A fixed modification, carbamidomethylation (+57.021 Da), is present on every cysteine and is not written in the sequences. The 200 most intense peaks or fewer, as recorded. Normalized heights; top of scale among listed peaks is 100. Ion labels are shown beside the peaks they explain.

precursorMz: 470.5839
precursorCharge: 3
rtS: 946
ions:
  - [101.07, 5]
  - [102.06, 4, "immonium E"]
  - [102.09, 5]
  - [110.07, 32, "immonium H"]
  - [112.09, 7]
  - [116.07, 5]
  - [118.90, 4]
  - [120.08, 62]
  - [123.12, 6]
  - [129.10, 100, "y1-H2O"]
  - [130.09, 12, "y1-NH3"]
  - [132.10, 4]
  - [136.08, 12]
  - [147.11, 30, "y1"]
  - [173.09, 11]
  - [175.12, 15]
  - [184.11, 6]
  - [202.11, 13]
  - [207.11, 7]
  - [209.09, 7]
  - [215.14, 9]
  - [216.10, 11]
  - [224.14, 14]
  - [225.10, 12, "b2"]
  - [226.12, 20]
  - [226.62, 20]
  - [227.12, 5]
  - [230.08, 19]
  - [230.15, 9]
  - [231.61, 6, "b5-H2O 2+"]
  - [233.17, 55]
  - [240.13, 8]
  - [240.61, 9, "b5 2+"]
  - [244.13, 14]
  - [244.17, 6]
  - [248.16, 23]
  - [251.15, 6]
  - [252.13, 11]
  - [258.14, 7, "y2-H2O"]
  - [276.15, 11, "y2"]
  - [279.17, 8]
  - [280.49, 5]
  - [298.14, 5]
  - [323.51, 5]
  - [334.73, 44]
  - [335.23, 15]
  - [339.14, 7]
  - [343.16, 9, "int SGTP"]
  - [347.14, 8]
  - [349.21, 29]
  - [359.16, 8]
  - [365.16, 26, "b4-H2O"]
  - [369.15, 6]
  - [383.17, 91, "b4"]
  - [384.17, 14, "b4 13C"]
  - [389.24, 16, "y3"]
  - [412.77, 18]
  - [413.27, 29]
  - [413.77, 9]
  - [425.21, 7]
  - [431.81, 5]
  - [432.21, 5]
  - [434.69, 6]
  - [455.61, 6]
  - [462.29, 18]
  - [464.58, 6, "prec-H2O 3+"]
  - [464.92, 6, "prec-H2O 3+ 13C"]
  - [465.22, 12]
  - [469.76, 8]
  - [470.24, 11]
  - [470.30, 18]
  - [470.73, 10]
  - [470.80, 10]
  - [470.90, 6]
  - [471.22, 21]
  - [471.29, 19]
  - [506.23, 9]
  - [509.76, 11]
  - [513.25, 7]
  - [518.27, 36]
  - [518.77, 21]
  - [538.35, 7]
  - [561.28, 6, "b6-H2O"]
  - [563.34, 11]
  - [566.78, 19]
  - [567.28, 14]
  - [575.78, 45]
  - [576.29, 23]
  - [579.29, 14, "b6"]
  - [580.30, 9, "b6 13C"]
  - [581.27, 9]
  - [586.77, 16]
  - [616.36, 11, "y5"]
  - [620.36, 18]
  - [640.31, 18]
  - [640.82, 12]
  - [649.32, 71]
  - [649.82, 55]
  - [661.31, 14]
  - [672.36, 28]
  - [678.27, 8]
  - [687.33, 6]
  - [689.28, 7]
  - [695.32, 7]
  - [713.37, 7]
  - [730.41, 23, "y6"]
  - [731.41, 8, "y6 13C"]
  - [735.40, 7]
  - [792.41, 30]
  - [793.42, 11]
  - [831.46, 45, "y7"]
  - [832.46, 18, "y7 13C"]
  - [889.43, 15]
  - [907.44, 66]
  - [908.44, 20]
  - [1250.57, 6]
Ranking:
* HSGTPVTNNLLEK (prob. 99%)
Calculated mass: 1408.7310 Da; Share of listed intensity explained: 27%; Cleavages seen: 9 of 12; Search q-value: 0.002; Protein's organism: Homo sapiens; Precursor neutral mass: 1408.730 Da; Stretches of unproven order: H1-S2, G3-T4, N9-L10

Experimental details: The sample comes from Homo sapiens. Conditions of this sample: material: sperm; extract: acid-extracted protamines, gel bands of protamine 1 and 2. The digesting enzyme was trypsin. Run on Orbitrap Fusion Lumos.